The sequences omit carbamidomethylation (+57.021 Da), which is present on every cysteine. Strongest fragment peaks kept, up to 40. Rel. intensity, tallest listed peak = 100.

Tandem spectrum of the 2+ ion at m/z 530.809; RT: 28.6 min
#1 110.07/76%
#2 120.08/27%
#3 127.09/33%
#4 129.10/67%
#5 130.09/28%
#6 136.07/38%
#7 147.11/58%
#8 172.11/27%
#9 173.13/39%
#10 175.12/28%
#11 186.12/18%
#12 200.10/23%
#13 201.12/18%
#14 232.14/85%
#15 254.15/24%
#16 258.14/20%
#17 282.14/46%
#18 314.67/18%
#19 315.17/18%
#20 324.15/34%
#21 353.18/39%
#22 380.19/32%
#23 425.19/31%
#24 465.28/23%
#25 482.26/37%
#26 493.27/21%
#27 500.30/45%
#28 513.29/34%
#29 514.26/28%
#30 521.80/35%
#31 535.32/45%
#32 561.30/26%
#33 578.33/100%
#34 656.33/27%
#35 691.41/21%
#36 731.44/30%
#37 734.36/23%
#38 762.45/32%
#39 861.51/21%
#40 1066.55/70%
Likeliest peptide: QAVALPYK[+43.0058]K (confidence 90%)
Modified residues: carbamylation on K8
Formula: C49H81N13O13
Calculated mass: 1059.6077 Da
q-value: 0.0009
From protein: Mucin-2 (MUC2, Q02817)
Position in protein: 4677-4685
Protein's organism: Homo sapiens
Peak assignments: {"147.11": "y_1", "578.33": "y_4", "691.41": "y_5", "762.45": "y_6", "861.51": "y_7", "200.10": "b_2", "129.10": "y_1-H2O", "130.09": "y_1-NH3", "561.30": "y_4-NH3", "282.14": "b_3-NH3", "353.18": "b_4-NH3", "465.28": "b_5-H2O", "172.11": "a_2", "521.80": "parent-H2O^2", "136.07": "imm Y"}

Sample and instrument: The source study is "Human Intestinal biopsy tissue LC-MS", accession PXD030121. organism=Homo sapiens. Sample details: material: colon biopsy tissue; clinical group: severe ulcerative colitis; treatment: none (no infliximab history). The proteins were cleaved with trypsin. Spectra were recorded on Orbitrap Exploris 480 using HCD fragmentation.